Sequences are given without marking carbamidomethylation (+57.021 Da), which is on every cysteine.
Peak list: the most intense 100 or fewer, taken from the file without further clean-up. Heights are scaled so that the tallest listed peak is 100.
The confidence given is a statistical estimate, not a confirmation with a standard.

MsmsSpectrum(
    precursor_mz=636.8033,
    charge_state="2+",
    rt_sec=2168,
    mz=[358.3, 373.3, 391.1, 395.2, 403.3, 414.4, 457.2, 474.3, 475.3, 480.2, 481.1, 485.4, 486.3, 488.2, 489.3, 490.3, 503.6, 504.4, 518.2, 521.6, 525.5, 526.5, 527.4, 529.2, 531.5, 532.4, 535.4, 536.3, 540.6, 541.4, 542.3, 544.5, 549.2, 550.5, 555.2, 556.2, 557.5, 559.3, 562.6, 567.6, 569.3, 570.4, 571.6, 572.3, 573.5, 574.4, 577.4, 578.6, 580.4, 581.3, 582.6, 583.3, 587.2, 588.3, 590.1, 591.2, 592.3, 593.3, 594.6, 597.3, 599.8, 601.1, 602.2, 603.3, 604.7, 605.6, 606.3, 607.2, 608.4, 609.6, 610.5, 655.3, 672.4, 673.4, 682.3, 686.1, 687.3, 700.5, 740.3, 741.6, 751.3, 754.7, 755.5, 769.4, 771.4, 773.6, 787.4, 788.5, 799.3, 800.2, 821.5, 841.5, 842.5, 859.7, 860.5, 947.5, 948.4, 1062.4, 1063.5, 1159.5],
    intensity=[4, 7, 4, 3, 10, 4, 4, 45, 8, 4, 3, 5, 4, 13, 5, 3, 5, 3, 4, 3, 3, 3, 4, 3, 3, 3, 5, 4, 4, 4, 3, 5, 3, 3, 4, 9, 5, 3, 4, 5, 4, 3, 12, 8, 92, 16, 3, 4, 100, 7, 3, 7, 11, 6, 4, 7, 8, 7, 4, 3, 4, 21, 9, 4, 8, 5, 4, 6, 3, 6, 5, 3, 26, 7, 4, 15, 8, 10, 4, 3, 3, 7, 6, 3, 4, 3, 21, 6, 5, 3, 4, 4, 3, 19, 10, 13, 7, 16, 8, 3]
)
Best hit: LPDCDVVANNR
Reliability: very high
PTMs: only the fixed ones; Elemental formula: C51H85N17O19S; Error: -0.6 ppm; Explained intensity: 54%; Bonds covered: 8 of 10; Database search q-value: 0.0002; Protein's organism: Trypanosoma cruzi
Assigned peaks: 403.3: y3, 474.3: y4, 573.5: y5, 672.4: y6, 787.4: y7, 947.5: y8, 1062.4: y9, 1159.5: y10, 580.4: y10++, 601.1: b5, 700.5: b6, 799.3: b7, 556.2: y5-NH3, 769.4: y7-H2O, 583.3: b5-H2O, 682.3: b6-H2O, 475.3: y4 M+1, 574.4: y5 M+1, 602.2: b5 M+1, 673.4: y6 M+1, 788.5: y7 M+1, 800.2: b7 M+1, 948.4: y8 M+1, 1063.5: y9 M+1

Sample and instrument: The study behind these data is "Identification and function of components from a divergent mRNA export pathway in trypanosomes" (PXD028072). Derived from Trypanosoma cruzi Dm28c. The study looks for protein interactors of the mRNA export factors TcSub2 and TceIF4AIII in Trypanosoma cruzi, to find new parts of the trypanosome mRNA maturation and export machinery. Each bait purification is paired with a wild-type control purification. The sample: strain: Dm28c; genotype: wild type. Enzymatic digestion was performed using trypsin. Instrument | LTQ Orbitrap XL ETD. The fragment scans are low resolution (about ±0.5 m/z).